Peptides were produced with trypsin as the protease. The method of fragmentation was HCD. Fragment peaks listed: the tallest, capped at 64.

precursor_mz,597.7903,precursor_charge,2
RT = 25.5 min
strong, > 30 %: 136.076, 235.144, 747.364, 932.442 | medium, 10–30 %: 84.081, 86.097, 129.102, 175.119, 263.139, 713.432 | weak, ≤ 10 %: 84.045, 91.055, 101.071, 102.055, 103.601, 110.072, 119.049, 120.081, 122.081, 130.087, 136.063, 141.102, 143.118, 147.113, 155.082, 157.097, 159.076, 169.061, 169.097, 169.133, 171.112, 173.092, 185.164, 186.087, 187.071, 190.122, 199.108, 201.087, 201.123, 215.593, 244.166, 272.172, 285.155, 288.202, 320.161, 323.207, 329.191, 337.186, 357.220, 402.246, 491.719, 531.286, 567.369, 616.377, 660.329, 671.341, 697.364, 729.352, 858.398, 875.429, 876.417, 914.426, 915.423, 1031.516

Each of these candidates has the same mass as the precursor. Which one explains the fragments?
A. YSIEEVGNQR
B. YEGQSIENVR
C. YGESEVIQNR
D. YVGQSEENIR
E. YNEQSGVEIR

D (YVGQSEENIR).

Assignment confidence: very strong, 99%
Ion assignments:
84.045	E-H2O immonium
86.097	L/I immonium
101.071	Q immonium
102.055	E immonium
129.102	VG-CO internal
136.076	Y immonium
157.097	VG internal
175.119	y_1
186.087	GQ internal
235.144	a_2
263.139	b_2
285.155	VGQ internal
288.202	y_2
320.161	b_3
402.246	y_3
531.286	y_4
660.329	y_5
729.352	y_6-H2O
747.364	y_6
858.398	y_7-NH3
875.429	y_7
914.426	y_8-H2O
915.423	y_8-NH3
932.442	y_8
1031.516	y_9